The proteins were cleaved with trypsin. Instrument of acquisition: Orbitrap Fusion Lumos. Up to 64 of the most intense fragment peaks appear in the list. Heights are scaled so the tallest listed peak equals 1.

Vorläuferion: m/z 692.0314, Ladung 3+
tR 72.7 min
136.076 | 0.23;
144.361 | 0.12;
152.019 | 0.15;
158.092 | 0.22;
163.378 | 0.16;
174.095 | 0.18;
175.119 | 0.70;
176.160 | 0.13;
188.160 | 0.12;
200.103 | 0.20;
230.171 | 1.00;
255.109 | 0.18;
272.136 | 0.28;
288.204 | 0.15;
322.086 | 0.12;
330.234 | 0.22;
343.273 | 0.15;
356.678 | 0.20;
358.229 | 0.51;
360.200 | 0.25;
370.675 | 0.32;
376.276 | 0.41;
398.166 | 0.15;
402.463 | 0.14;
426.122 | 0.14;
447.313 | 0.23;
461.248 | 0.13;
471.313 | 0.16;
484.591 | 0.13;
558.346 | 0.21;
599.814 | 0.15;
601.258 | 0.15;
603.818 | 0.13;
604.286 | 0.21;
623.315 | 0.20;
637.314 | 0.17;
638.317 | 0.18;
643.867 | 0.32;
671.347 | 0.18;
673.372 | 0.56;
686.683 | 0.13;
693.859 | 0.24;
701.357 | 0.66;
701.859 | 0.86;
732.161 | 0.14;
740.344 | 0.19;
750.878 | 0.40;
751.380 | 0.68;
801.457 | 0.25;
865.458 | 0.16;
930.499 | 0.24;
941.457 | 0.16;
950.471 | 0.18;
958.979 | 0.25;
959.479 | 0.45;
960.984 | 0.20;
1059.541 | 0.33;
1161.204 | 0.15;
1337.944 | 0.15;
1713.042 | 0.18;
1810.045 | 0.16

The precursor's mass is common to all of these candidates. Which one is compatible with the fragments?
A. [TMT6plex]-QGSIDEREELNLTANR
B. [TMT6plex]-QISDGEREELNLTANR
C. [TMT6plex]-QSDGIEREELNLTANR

B

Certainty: 0.99
Annotation: 158.092 -> y1-NH3, 175.119 -> y1, 230.171 -> tag ion, 272.136 -> y2-NH3, 330.234 -> a1, 358.229 -> b1, 360.200 -> y3, 461.248 -> y4, 471.313 -> b2, 558.346 -> b3, 599.814 -> y10-NH3++, 637.314 -> b9++, 671.347 -> y6-NH3, 673.372 -> b4, 693.859 -> b10++, 701.357 -> y12++, 701.859 -> y12++ M+1, 750.878 -> b11++, 751.380 -> b11++ M+1, 801.457 -> y7, 930.499 -> y8, 1059.541 -> y9